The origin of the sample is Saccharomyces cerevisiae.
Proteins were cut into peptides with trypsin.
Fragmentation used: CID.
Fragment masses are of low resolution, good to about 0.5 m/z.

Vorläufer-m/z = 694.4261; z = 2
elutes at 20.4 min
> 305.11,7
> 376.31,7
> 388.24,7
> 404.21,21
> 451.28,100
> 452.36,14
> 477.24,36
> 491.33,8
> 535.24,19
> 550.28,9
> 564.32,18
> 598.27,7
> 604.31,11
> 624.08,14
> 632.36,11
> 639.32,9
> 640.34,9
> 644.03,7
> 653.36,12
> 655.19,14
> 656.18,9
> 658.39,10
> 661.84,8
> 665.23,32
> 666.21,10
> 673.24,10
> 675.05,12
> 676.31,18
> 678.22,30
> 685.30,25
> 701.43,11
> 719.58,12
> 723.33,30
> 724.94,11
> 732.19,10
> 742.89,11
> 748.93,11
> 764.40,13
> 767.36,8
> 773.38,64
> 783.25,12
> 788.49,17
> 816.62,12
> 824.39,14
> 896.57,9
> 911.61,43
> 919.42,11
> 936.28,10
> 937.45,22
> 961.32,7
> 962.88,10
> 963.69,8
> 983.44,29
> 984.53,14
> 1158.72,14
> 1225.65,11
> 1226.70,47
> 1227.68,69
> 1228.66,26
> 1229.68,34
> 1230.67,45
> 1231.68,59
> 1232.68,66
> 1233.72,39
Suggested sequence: (itraq8)-GDFVTLK(itraq8)
ID confidence: 99%
Share of listed intensity explained: 28%
Bonds covered: 5 of 6
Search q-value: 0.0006
Taxon: Saccharomyces cerevisiae
Neutral mass: 1386.838 Da
Stretches of unproven order: G1-D2
Ions assigned: 451.28 -> y1, 452.36 -> y1 M+1, 477.24 -> b2, 564.32 -> y2, 665.23 -> y3, 666.21 -> y3 M+1, 685.30 -> p-H2O++, 723.33 -> b4, 764.40 -> y4, 824.39 -> b5, 911.61 -> y5, 919.42 -> b6-H2O, 937.45 -> b6